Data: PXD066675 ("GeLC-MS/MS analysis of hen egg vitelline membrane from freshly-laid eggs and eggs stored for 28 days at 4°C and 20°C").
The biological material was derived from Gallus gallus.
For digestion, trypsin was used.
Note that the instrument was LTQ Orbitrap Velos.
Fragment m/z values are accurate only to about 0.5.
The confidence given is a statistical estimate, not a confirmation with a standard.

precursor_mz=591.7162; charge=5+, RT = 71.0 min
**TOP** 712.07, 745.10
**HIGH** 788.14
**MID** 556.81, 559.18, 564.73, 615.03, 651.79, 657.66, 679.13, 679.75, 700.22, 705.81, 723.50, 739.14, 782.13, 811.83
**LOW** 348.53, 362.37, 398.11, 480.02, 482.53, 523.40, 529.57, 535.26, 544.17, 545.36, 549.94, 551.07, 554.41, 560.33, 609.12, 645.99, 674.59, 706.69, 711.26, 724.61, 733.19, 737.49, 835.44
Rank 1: LKPIAAEVYEHTEGSTTSYYAVAVVKK
How sure: 0.90
PTMs: none; Elemental formula: C135H212N32O42; Calculated mass: 2953.5437 Da; Observed mass: 2953.545 Da; Order taken from the database: L1-A5, E10-E13, G14-T17, S18-K27
Matched peaks: 523.40 is b5, 564.73 is y10^2, 657.66 is y18^3, 712.07 is y19^3, 723.50 is b7, 724.61 is b7+i, 737.49 is y14^2, 745.10 is y20^3, 788.14 is y21^3, 811.83 is y22^3